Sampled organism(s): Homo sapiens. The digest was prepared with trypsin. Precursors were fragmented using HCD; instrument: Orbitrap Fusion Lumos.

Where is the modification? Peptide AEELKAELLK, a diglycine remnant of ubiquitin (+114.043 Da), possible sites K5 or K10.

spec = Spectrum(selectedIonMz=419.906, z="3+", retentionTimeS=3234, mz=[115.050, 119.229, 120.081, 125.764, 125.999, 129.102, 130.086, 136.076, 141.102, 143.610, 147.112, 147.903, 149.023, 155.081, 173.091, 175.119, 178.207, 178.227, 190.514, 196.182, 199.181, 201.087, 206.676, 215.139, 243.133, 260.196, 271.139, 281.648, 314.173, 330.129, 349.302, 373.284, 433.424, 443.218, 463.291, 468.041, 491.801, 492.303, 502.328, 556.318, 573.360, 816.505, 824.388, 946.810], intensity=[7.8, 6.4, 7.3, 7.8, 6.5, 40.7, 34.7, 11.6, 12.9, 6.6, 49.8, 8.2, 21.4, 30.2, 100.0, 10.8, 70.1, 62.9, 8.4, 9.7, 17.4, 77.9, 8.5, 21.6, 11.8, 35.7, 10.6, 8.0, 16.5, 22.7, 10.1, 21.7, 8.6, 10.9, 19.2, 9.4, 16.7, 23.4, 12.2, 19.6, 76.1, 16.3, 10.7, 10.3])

Localization to K5 is in line with y1 at 147.112, y2 at 260.196 and y5 at 573.360; localization to K10 is not. Assigned site K5: AEELK[+114.0429]AELLK.

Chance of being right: 99%
What each peak is:
  147.112 y1
  260.196 y2
  373.284 y3
  502.328 y4
  573.360 y5
  201.087 b2
  330.129 b3
  443.218 b4
  129.102 y1-H2O
  130.086 y1-NH3
  173.091 a2
  215.139 internal EL-CO
  243.133 internal EL
  314.173 internal AEL